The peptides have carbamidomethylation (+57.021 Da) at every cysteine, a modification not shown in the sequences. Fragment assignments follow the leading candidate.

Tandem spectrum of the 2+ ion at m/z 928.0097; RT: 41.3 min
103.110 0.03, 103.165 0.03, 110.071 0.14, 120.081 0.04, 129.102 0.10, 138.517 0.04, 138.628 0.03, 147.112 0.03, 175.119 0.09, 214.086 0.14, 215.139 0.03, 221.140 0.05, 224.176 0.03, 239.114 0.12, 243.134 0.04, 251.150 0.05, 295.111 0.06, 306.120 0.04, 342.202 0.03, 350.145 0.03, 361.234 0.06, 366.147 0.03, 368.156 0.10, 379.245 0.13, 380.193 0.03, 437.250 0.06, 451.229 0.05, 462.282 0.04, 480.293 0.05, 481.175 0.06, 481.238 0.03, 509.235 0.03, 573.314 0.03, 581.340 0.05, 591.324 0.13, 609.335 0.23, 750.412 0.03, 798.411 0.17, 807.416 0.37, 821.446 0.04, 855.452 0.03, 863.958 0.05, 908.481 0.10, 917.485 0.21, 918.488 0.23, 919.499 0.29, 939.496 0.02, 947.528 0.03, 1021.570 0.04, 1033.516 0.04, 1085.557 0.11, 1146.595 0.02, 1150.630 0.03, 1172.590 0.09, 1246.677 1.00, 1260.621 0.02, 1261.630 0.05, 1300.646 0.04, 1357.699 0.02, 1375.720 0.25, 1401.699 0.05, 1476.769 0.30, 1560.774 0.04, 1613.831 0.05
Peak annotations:
1246.677	y11
807.416	y14^2
1476.769	y13
919.499	parent-NH3^2
1375.720	y12
609.335	b5
798.411	y14-H2O^2
110.071	H immonium
591.324	b5-H2O
379.245	b3
239.114	int HT
908.481	y8
368.156	int HTE
175.119	y1
361.234	b3-H2O
437.250	y3
251.150	int IH
581.340	a5
863.958	y15^2
480.293	b4
1613.831	y14
1021.570	y9
243.134	int LE
821.446	y7
462.282	b4-H2O
481.238	int IHTE
350.145	int HTE-H2O
215.139	int LE-CO
224.176	b2-H2O
855.452	y15-NH3^2
750.412	y6
947.528	b8
1357.699	y12-H2O
Sequences that fit:
* KIHTEPQLSAALEYVR - 99%
Chemical formula: C83H135N23O25
Intensity explained: 70%
Cleavages seen: 11 of 15
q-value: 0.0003
From protein: Glutamine--tRNA ligase (QARS1, P47897)
Residues: 80-95
Protein's organism: Homo sapiens
Neutral mass: 1854.005 Da

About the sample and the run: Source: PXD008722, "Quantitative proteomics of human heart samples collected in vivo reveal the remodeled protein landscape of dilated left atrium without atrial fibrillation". Organism(s): Homo sapiens. Experimental condition: material: right atrium biopsy; clinical group: mitral valve regurgitation; fraction: 10. The enzyme used for digestion was trypsin. Instrument: Q Exactive (fragmentation by HCD).